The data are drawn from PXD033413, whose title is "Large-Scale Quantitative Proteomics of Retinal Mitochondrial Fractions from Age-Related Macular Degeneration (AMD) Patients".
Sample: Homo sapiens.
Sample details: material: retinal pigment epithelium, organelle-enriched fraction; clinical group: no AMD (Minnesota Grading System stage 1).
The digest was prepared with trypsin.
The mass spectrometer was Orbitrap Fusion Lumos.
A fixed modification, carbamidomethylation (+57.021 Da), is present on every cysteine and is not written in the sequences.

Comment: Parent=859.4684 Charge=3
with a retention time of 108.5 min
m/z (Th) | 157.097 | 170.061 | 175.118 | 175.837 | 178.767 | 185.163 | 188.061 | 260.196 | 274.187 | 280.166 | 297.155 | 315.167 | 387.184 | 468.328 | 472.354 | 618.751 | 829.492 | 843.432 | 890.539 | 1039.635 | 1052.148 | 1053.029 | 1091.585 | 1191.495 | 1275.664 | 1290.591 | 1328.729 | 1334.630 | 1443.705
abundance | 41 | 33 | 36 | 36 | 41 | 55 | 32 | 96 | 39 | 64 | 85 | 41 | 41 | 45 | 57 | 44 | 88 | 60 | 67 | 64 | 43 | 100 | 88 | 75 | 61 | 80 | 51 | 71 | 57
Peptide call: LVVRPYTPISSDDDKGFVDLVIK
Estimated confidence: 0.90
Could also be: none
Modifications: none
Error: -2.5 ppm
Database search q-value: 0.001
Protein: NADH-cytochrome b5 reductase 3 (CYB5R3, P00387)
Species: Homo sapiens
Neutral mass: 2575.383 Da
Order taken from the database: L1-R4, P5-T7, P8-I9, S10-D12, D13-K15, G16-D19, L20-V21, I22-K23
Interpreted peaks: 1053.029 b_19++ | 260.196 y_2 | 829.492 b_7 | 890.539 y_8 | 1039.635 b_9 | 472.354 y_4 | 185.163 a_2 | 1328.729 b_12 | 468.328 b_4 | 274.187 b_5-H2O++